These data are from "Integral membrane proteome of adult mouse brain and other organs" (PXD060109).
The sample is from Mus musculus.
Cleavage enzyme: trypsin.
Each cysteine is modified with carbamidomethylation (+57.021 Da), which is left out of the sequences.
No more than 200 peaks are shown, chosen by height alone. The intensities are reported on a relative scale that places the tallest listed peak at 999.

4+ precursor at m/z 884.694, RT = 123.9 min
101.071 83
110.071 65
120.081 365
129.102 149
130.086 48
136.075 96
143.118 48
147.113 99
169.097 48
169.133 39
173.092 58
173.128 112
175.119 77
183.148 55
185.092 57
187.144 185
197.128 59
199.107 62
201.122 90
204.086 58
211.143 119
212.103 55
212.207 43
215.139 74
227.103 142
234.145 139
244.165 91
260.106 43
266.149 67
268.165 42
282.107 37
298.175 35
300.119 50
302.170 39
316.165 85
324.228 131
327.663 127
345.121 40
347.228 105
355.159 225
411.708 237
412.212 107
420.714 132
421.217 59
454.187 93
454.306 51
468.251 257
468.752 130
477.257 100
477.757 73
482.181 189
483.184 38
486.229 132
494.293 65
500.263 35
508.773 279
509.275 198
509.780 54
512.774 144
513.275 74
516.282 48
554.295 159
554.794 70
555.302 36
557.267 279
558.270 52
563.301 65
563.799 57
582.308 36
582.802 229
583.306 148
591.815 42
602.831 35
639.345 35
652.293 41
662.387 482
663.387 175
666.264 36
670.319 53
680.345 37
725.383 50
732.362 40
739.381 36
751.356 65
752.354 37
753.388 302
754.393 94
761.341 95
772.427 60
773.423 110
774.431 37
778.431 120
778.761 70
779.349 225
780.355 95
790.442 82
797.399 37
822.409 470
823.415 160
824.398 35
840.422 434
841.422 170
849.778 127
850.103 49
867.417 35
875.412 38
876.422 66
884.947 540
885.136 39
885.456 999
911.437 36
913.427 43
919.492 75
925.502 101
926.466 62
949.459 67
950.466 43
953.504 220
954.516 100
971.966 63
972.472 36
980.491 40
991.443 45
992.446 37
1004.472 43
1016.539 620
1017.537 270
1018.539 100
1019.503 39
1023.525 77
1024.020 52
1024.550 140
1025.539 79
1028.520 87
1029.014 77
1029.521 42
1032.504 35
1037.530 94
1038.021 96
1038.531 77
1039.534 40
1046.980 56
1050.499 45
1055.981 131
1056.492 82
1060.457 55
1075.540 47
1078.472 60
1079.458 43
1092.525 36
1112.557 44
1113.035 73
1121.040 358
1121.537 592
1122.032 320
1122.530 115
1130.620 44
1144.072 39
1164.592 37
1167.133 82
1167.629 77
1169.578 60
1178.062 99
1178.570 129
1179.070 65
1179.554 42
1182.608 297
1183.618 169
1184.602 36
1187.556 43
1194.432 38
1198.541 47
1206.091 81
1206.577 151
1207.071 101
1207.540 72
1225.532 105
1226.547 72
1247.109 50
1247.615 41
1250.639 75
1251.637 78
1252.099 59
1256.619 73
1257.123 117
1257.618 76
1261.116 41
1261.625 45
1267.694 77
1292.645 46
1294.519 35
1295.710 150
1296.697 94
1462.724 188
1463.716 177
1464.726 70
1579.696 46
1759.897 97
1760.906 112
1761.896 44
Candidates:
#1 DRVDAPVSLATGIPCSHPSIPDSFPEQPAFLSK, confident, 99%
Modifications: only the fixed ones
Molecular formula: C157H243N41O50S
Theoretical neutral mass: 3534.7453 Da
From protein: Reticulon-3 (Rtn3, Q9ES97)
Species: Mus musculus
Precursor neutral mass: 3534.747 Da
Stretches of unproven order: D1-D4, P14-H17, P18-I20, P21-D22, P28-A29
Ion assignments: 1016.539: y9; 1121.537: y20(2+)+i; 662.387: y6; 822.409: b8-H2O; 840.422: b8; 120.081: Imm-F; 1121.040: y20(2+); 1122.032: y20(2+)+2i; 753.388: b7; 1182.608: b12; 508.773: y9(2+); 557.267: b5; 1017.537: y9+i; 468.251: b9-H2O(2+); 411.708: b8-H2O(2+); 582.802: b12-H2O(2+); 355.159: int. PEQ; 953.504: b9; 509.275: y9(2+)+i; 482.181: int. PCSH; 1462.724: y13; 1463.716: y13+i; 663.387: y6+i; 841.422: b8+i; 1183.618: b12+i; 823.415: b8-H2O+i; 554.295: b11-H2O(2+); 1295.710: b13; 129.102: y1-H2O; 583.306: b12-H2O(2+)+i; 512.774: b10(2+); 227.103: int. PE; 1024.550: b10; 234.145: y2; 486.229: b4; 420.714: b8(2+); 468.752: b9-H2O(2+)+i; 1178.570: b23-H2O(2+)+i; 327.663: b6(2+); 211.143: int. IP; 1257.123: y23(2+)+i; 1122.530: y20(2+)+3i; 173.128: int. SL-CO; 1760.906: y16+i; 773.423: y7-NH3; 412.212: b8-H2O(2+)+i; 347.228: y3; 477.257: b9(2+); 1018.539: y9+2i; 1178.062: b23-H2O(2+); 147.113: y1; 1759.897: y16; 754.393: b7+i; 1037.530: b20(2+); 201.122: int. SL; 1028.520: b20-H2O(2+); 316.165: int. PAF; 101.071: Imm-Q; 790.442: y7; 1206.091: y22(2+); 1251.637: y11+i; 1267.694: a13; 1029.014: b20-H2O(2+)+i; 1257.618: y23(2+)+2i; 919.492: y8; 1250.639: y11; 513.275: b10(2+)+i; 477.757: b9(2+)+i; 1256.619: y23(2+); 554.794: b11-H2O(2+)+i; 1464.726: y13+2i; 110.071: Imm-H; 494.293: y4; 1179.070: b23-H2O(2+)+2i; 563.301: b11(2+); 971.966: b19-H2O(2+); 199.107: int. PE-CO; 772.427: y7-H2O; 1252.099: b24-NH3(2+); 421.217: b8(2+)+i; 197.128: int. PV; 173.092: int. AT; 185.092: int. PS; 563.799: b11(2+)+i; 183.148: int. IP-CO; 509.780: y9(2+)+2i; 670.319: int. PEQPAF; 558.270: b5+i; 300.119: int. PDS; 169.097: int. AP; 130.086: y1-NH3; 516.282: int. PAFLS; 1761.896: y16+2i; 591.815: b12(2+); 268.165: int. APV; 1029.521: b20-H2O(2+)+2i; 345.121: int. PCS; 169.133: int. PV-CO; 483.184: int. PCSH+i; 282.107: int. PDS-H2O; 1164.592: b12-H2O; 774.431: y7-NH3+i; 666.264: int. PCSHPS; 582.308: y10(2+); 972.472: b19-H2O(2+)+i; 298.175: int. PSI; 639.345: b13-H2O(2+); 500.263: y9-NH3(2+)